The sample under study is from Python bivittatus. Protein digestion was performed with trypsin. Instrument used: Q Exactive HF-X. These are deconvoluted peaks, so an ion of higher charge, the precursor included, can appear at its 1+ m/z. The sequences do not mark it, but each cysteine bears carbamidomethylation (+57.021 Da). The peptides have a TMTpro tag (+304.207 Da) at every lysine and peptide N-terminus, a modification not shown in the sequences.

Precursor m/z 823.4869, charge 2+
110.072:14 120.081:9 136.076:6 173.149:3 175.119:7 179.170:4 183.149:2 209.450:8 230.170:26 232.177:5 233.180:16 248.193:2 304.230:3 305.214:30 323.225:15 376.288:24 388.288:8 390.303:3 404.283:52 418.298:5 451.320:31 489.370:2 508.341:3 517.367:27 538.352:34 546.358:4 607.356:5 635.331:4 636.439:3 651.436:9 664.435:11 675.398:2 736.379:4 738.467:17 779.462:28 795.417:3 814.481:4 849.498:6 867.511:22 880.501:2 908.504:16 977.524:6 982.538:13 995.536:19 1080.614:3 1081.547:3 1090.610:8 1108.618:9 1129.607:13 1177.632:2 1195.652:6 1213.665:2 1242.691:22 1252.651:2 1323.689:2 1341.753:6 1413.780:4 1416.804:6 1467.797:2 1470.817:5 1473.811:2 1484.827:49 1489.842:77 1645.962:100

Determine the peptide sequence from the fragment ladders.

In neutral form, the 2+ precursor at m/z 823.4869 has a mass of 1644.959 Da.

y ions, from the C-terminus, starting at water plus a proton (19.018):
y1 451.320: +432.302 = K(+304.21)
y2 538.352: +87.032 = S
y3 651.436: +113.084 = L/I
y4 738.467: +87.031 = S
y5 867.511: +129.044 = E
y6 982.538: +115.027 = D
y7 1129.607: +147.069 = F
y8 1242.691: +113.084 = L/I
Delta mass, final y ion to intact peptide (MH+): 403.28 = V with the terminal +304.21

b series, read from the N-terminus, starting from a proton (1.007):
b1 404.283: +403.276 = V with the terminal +304.21
b2 517.367: +113.084 = L/I
b3 664.435: +147.068 = F
b4 779.462: +115.027 = D
b5 908.504: +129.042 = E
b6 995.536: +87.032 = S
b7 1108.618: +113.082 = L/I
b8 1195.652: +87.034 = S
Step from the final b ion to the whole peptide (MH+ - H2O): 432.30 = K(+304.21)

matched_peptide = VLFDESISK; calculated_mass = 1644.958 Da. The mass differences alone cannot distinguish L from I.

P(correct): 99%
Assignments: prec at 1645.962 | b1 at 404.283 | y2 at 538.352 | y1 at 451.320 | tag ion at 305.214 | b4 at 779.462 | b2 at 517.367 | a1 at 376.288 | y5 at 867.511 | y8 at 1242.691 | b6 at 995.536 | y4 at 738.467 | b5 at 908.504 | y7 at 1129.607 | y6 at 982.538 | b3 at 664.435 | immonium F at 120.081 | y3 at 651.436 | b7 at 1108.618 | b7-H2O at 1090.610 | b8 at 1195.652 | b6-H2O at 977.524 | y5-H2O at 849.498 | prec-H2O²⁺ at 814.481 | a3 at 636.439 | b8-H2O at 1177.632 | a2 at 489.370